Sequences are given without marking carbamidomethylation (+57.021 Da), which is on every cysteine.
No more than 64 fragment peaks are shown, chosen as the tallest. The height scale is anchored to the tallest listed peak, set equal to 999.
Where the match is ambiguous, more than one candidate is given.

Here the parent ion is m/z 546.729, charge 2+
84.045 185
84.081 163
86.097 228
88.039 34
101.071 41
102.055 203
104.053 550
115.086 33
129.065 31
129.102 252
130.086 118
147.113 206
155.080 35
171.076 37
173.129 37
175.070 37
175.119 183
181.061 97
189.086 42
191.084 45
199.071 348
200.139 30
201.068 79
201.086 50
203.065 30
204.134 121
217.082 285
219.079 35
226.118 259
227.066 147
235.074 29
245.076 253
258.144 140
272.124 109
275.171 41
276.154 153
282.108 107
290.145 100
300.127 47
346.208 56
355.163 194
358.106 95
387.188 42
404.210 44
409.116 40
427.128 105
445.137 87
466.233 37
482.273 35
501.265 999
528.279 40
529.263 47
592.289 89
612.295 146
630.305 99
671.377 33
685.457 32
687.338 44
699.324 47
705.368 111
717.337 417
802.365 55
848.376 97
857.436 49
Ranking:
* EDMSEPQEK | secure, 99%
PTMs: none; Formula: C43H69N11O20S; Theoretical neutral mass: 1091.4441 Da; Intensity explained: 66%; Bonds covered: 7 of 8; Observed mass: 1091.443 Da; Residues whose order the peaks leave open: E1-D2
Annotated peaks:
84.045 185 immonium E-H2O
84.081 163 immonium K-NH3
86.097 228 unknown
88.039 34 immonium D
101.071 41 immonium Q
102.055 203 a1
104.053 550 immonium M
115.086 33 unknown
129.065 31 unknown
129.102 252 y1-H2O
130.086 118 y1-NH3
147.113 206 y1
155.080 35 unknown
171.076 37 unknown
173.129 37 unknown
175.070 37 unknown
175.119 183 unknown
181.061 97 unknown
189.086 42 unknown
191.084 45 internal-MS-CO
199.071 348 unknown
200.139 30 unknown
201.068 79 internal-MS-H2O
201.086 50 unknown
203.065 30 unknown
204.134 121 unknown
217.082 285 a2
219.079 35 internal-MS
226.118 259 internal-PQ
227.066 147 b2-H2O
235.074 29 unknown
245.076 253 b2
258.144 140 y2-H2O
272.124 109 unknown
275.171 41 unknown
276.154 153 y2
282.108 107 unknown
290.145 100 unknown
300.127 47 unknown
346.208 56 unknown
355.163 194 unknown
358.106 95 b3-H2O
387.188 42 y3-NH3
404.210 44 y3
409.116 40 unknown
427.128 105 unknown
445.137 87 b4-H2O
466.233 37 unknown
482.273 35 unknown
501.265 999 y4
528.279 40 unknown
529.263 47 unknown
592.289 89 unknown
612.295 146 y5-H2O
630.305 99 y5
671.377 33 unknown
685.457 32 unknown
687.338 44 unknown
699.324 47 y6-H2O
705.368 111 unknown
717.337 417 y6
802.365 55 unknown
848.376 97 y7
857.436 49 unknown

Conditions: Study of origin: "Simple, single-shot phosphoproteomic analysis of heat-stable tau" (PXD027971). Organisms in this study: Macaca mulatta and Rattus norvegicus. Heat-stable (boiled, high salt, beta-mercaptoethanol) brain lysate; DTT or TCEP reduction, iodoacetamide alkylation, trypsin digestion, C18 desalting; total or TiO2-enriched phosphopeptides; nanoAcquity C18 140 min gradient, Q Exactive Plus, top-20 DDA HCD. The proteins were cleaved with trypsin.